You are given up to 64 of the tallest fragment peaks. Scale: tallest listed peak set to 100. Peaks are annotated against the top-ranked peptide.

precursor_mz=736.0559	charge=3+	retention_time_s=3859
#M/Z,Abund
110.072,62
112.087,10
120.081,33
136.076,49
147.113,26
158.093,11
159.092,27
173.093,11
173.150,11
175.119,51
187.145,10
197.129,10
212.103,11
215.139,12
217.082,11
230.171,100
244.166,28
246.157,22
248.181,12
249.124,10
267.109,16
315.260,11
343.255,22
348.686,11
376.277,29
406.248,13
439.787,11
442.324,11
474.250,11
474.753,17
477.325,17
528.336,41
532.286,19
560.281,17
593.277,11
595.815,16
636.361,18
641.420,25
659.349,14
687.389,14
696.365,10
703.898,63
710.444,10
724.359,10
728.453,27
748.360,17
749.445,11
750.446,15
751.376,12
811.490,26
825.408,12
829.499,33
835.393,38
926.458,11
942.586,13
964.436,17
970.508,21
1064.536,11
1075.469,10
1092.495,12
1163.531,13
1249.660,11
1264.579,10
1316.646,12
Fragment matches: y1 175.12; y2 246.16; y5 532.29; y7 748.36; y8 835.39; y9 964.44; y10 1092.50; y11 1163.53; y12 1264.58; y16+++ 560.28; b1 343.26; b3 528.34; b4 641.42; b5 728.45; b6 829.50; b7 942.59; y1-NH3 158.09; y10-NH3 1075.47; b5-H2O 710.44; b6-H2O 811.49; a1 315.26; imm R-NH3 112.09; cleaved tag 230.17
Proposed sequence: (tmt)-IGQLSTITAQESSESQAAR (near certain, 99%)
Modified residues: a TMT 6/10/11-plex tag on the N-terminus | Mass error: +0.8 ppm | Explained intensity: 43% | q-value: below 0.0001 | Measured neutral mass: 2205.146 Da | Order not fixed by the main ion series: G2-Q3, S13-E14, S15-A17

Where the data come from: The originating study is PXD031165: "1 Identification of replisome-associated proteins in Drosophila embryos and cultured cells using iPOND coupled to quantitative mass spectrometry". The origin of the sample is Drosophila melanogaster. Conditions of this sample: extract: iPOND streptavidin pull-down of EdU-labelled nascent chromatin; multiplexed conditions: EdU pulse and thymidine chase replicates. Digested with trypsin. Fragmentation technique: HCD.